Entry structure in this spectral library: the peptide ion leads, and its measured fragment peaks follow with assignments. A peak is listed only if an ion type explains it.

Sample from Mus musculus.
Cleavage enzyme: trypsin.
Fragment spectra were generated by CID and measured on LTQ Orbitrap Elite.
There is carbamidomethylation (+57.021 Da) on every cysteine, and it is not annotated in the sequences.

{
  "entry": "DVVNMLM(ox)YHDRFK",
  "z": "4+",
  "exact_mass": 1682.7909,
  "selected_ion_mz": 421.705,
  "msms": [[187.108, 0.22, "a2"], [215.103, 0.15, "b2"], [314.172, 0.01, "b3"], [433.221, 0.01, "y6++"], [457.550, 0.11, "y10+++"], [490.573, 1.00, "y11+++"], [506.737, 0.07, "y7++"], [559.254, 0.02, "b5"], [563.280, 0.04, "y8++"], [628.800, 0.04, "y9++"], [685.820, 0.02, "y10++"]]
}
Match probability: 98%

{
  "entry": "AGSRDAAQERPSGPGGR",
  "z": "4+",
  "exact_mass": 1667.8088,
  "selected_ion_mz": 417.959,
  "msms": [[193.610, 0.07, "y4++"], [265.637, 0.04, "y6++"], [279.635, 0.06, "b6++"], [289.163, 0.08, "y3"], [306.148, 0.20, "b7-H2O++"], [315.154, 0.29, "b7++"], [347.513, 0.27, "y10+++"], [348.177, 0.04, "b10+++"], [370.176, 0.10, "b8-H2O++"], [370.671, 0.05, "b8-NH3++"], [371.187, 0.09, "y11+++"], [372.197, 0.04, "b4"], [379.184, 0.14, "b8++"], [392.213, 0.12, "y8++"], [400.200, 0.04, "y16++++"], [413.456, 0.12, "precursor-H2O++++"], [413.697, 0.05, "precursor-NH3++++"], [456.736, 0.61, "y9++"], [511.763, 0.06, "y10-H2O++"], [512.253, 0.12, "y6-H2O"], [514.256, 0.26, "y15+++"], [520.764, 1.00, "y10++"], [533.263, 0.33, "y16+++"], [556.281, 0.09, "y11++"], [558.263, 0.09, "b6"], [611.286, 0.04, "b7-H2O"], [629.299, 0.11, "b7"], [633.305, 0.04, "b13-H2O++"], [642.308, 0.16, "b13++"]]
}
Match probability: 99%